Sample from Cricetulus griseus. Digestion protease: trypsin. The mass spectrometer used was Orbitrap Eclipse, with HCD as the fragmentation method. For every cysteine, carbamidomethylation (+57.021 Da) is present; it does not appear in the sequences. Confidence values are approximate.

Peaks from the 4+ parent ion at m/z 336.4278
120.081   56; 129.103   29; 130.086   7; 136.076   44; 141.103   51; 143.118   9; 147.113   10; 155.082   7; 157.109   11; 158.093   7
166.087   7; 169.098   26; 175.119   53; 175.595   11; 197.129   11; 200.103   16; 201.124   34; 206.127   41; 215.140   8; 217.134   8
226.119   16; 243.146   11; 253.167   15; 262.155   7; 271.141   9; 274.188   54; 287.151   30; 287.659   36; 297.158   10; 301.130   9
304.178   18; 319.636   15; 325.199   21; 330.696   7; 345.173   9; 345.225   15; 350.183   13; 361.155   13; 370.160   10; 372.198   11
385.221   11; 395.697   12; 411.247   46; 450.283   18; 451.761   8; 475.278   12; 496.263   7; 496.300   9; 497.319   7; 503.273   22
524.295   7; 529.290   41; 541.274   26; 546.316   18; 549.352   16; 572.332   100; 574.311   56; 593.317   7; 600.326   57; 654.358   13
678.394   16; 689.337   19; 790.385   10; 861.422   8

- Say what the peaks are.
  y1 +R 175.119 | y2 +V 274.188 | y3 +H 411.247 | y3++ 206.127 | y4 +Y 574.311 | y4++ 287.659 | y5 +D 689.337 | y5++ 345.173 | y6 +T 790.385 | y6++ 395.697 | y7 +A 861.422 | y9+++ +RP 372.198 | b3 +DLR 385.221 | b6 +PAT 654.358 | y1-H2O 157.109 | y1-NH3 158.093 | a2 201.124 | int RPA 325.199 | Imm-Y 136.076

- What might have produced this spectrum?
  DLRPATDYHVR - high, 99%

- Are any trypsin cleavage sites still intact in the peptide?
  None.